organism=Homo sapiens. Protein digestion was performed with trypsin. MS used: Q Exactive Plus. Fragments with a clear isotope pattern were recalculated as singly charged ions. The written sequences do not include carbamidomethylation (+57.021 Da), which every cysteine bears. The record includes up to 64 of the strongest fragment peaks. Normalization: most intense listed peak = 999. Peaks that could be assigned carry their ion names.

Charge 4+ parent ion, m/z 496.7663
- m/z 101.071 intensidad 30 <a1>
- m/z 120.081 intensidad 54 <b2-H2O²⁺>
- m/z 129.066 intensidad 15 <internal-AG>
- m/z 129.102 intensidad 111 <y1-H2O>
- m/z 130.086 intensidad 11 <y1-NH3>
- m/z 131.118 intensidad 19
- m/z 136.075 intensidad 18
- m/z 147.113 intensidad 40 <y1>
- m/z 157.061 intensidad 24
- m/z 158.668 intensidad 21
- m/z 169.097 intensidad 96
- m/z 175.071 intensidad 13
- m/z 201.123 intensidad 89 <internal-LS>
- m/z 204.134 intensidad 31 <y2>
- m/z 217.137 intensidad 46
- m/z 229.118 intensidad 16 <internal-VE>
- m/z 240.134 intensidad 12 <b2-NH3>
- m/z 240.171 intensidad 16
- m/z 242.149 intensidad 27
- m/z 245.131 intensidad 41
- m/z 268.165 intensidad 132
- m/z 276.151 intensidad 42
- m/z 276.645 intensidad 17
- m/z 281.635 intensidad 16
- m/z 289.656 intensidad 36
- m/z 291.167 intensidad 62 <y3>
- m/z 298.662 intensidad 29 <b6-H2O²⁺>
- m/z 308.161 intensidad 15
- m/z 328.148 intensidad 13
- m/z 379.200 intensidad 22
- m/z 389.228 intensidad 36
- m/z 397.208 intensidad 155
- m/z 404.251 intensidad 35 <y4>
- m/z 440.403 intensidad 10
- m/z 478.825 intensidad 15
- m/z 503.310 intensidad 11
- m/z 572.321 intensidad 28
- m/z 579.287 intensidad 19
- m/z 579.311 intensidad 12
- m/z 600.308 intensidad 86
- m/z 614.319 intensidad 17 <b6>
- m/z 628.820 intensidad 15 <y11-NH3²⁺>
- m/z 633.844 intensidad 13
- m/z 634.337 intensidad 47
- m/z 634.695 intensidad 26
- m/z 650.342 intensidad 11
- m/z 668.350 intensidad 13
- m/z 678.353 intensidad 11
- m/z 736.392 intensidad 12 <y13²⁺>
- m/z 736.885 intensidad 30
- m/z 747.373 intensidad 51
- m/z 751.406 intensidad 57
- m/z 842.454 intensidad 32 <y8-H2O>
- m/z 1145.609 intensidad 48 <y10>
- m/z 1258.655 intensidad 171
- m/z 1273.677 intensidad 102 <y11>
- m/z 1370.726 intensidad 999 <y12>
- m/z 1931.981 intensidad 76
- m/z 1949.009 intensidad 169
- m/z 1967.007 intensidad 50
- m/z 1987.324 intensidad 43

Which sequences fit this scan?
QKAGQTPQERVEEVLSGK
Estimated confidence: very strong
Next best: none